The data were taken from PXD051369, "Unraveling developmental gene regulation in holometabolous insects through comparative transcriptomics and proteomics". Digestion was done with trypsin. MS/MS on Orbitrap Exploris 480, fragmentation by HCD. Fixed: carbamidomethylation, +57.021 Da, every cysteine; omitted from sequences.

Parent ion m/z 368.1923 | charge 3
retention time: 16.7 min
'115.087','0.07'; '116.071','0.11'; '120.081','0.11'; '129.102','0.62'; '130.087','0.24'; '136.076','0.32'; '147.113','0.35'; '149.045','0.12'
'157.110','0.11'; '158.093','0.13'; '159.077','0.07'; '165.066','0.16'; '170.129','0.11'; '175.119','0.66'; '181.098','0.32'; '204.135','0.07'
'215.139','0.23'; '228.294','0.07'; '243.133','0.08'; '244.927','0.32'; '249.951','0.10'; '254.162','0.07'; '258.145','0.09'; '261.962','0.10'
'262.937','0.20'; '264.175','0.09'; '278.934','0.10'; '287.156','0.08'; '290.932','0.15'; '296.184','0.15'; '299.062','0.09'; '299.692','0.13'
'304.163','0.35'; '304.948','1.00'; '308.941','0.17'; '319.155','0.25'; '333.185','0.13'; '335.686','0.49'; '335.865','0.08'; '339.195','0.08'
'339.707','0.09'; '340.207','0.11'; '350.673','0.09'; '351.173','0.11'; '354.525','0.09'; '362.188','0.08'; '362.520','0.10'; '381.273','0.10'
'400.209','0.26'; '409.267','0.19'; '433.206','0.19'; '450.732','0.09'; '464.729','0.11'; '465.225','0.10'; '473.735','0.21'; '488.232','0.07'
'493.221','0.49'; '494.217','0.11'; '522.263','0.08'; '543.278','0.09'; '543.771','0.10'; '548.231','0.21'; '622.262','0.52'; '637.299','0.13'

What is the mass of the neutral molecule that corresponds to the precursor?
1101.555 Da, found by subtracting 1.00728 from the m/z and multiplying the difference by 3.

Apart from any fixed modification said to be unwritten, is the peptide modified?
Nope.

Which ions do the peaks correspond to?
157.11 → b(2)++
158.09 → y(1)-NH3
175.12 → y(1)
296.18 → b(2)-NH3
304.16 → y(2)
335.69 → b(5)++
362.19 → precursor-H2O+++
362.52 → precursor-NH3+++
400.21 → b(6)++
409.27 → b(3)-NH3
433.21 → y(3)
464.73 → b(7)++
465.23 → y(7)-NH3++
473.74 → y(7)++
548.23 → y(4)

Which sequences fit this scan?
1) RRLEDEER (confident, 99%)

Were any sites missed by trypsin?
Missed cleavage count: 2; located after R1 and R2.

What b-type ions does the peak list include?
b2, b5, b6 and b7.

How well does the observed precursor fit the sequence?
The m/z calculates to 368.1915, so the error is +2.2 ppm.